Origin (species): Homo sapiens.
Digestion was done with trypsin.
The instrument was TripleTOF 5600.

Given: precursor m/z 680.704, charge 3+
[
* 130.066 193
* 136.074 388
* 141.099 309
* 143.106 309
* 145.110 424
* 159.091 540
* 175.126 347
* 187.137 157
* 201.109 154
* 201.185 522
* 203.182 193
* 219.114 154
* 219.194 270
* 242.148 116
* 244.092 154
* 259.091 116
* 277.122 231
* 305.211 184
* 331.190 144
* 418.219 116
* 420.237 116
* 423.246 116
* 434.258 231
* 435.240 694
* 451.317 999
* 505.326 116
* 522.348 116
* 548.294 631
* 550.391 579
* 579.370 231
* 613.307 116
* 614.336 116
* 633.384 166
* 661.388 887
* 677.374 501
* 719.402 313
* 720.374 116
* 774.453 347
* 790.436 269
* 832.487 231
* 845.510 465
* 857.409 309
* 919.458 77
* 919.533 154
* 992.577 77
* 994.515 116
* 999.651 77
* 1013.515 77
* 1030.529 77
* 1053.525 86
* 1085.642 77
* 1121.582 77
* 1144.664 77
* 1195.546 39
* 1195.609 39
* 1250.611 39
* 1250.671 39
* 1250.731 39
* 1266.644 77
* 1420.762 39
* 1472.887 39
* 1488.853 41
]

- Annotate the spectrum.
  - 435.240: y(3)
- 677.374: y(5)
- 1195.609: y(9)
- 1266.644: y(10)
- 434.258: b(1)
- 548.294: b(2)
- 661.388: b(3)
- 845.510: b(5)
- 992.577: b(6)
- 1250.671: b(8)
- 418.219: y(3)-NH3
- 1030.529: y(8)-H2O
- 633.384: a(3)
- 136.074: immonium Y

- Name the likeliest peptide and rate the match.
  [+304.2054]-ENIIAFEEIIEPYR
How sure: 99%
Also possible: none